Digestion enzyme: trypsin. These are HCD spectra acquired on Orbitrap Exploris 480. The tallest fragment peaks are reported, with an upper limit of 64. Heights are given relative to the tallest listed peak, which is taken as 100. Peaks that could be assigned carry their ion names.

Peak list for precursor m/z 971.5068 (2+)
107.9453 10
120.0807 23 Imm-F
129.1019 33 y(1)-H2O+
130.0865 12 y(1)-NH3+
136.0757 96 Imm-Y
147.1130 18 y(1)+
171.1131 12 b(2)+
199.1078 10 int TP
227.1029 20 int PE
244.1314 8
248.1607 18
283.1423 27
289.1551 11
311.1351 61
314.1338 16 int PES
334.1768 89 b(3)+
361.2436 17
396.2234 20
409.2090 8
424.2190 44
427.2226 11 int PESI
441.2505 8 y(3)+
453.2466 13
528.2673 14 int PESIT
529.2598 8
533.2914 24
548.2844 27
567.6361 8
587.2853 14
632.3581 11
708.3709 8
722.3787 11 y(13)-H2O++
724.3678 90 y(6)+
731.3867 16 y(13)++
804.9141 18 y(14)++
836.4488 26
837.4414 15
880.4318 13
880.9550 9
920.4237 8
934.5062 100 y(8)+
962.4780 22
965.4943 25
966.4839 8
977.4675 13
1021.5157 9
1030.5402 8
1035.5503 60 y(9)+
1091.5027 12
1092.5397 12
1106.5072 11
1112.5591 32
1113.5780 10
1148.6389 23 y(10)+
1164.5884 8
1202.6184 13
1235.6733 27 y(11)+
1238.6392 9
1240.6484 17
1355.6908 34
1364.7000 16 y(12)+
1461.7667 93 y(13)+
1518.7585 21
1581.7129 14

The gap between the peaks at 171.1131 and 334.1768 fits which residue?
The match is tyrosine (Y): gap 163.0637, residue mass 163.0633.

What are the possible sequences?
#1 GLYFPESITPLPADFFK [99%]

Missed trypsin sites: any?
No, none.